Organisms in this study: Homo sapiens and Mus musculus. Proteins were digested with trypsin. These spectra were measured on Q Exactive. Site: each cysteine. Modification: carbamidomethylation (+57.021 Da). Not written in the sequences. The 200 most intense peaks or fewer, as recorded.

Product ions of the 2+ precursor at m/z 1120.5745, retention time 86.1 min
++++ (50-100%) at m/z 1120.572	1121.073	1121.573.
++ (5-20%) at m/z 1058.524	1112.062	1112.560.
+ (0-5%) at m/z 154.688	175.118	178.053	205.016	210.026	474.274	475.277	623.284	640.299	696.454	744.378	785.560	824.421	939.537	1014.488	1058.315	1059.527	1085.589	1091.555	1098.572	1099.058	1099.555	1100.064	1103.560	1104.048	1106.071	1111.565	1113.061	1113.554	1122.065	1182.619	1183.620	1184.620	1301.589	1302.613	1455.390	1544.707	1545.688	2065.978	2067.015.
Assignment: KLNIARNEQDAYAINSYTR
Reliability: 0.90
Modified residues: none
Error: -0.0 ppm
Intensity explained: 95%
Bonds covered: 7 of 18
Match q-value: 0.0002
Organism: Homo sapiens
Identified fragments: 175.118 = y1 +R | 640.299 = y5 | 824.421 = y7 +AI | 1058.524 = y9 +AY | 1301.589 = y11 +QD | 1544.707 = y13 +NE | 696.454 = b6 | 939.537 = b8 +NE | 1182.619 = b10 +QD | 744.378 = b13++ +AYA | 623.284 = y5-NH3 | 1111.565 = p-H2O++ | 1112.062 = p-NH3++ | 1120.572 = p++ | 1059.527 = y9 13C | 1112.560 = p-NH3++ 13C | 1113.061 = p-NH3++ 13C2 | 1113.554 = p-NH3++ 13C3 | 1121.073 = p++ 13C | 1121.573 = p++ 13C2 | 1183.620 = b10 13C | 1184.620 = b10 13C2